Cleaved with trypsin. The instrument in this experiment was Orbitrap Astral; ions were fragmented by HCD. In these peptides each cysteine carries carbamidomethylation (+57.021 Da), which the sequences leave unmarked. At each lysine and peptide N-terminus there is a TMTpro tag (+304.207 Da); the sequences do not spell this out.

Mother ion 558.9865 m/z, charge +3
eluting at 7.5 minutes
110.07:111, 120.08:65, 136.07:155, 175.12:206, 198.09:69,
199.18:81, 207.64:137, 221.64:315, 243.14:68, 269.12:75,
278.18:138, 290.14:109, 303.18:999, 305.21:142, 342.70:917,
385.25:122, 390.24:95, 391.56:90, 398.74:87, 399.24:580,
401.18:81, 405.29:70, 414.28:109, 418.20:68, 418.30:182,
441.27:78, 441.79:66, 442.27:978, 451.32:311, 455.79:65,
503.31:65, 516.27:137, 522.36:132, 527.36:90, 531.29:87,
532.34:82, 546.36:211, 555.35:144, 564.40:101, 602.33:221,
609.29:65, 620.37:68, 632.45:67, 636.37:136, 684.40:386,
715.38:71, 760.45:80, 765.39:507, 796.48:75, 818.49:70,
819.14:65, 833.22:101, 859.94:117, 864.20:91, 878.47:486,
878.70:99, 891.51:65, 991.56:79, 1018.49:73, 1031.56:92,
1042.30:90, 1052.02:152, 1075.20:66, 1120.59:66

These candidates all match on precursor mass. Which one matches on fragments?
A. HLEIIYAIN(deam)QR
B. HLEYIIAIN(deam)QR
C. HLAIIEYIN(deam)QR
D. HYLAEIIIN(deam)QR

The answer is A, HLEIIYAIN(deam)QR. How many b and y ions match? 17 for A, 13 for B, 9 for C and 6 for D.

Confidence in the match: high, 98%
Assignments: 175.12 = y1 | 303.18 = y2 | 418.20 = y3 | 531.29 = y4 | 602.33 = y5 | 765.39 = y6 | 878.47 = y7 | 991.56 = y8 | 1120.59 = y9 | 442.27 = b1 | 221.64 = b1++ | 555.35 = b2 | 278.18 = b2++ | 684.40 = b3 | 342.70 = b3++ | 399.24 = b4++ | 455.79 = b5++ | 401.18 = y3-NH3 | 390.24 = b4-H2O++ | 620.37 = b8-H2O++ | 414.28 = a1 | 527.36 = a2 | 110.07 = imm. H | 136.07 = imm. Y | 305.21 = whole tag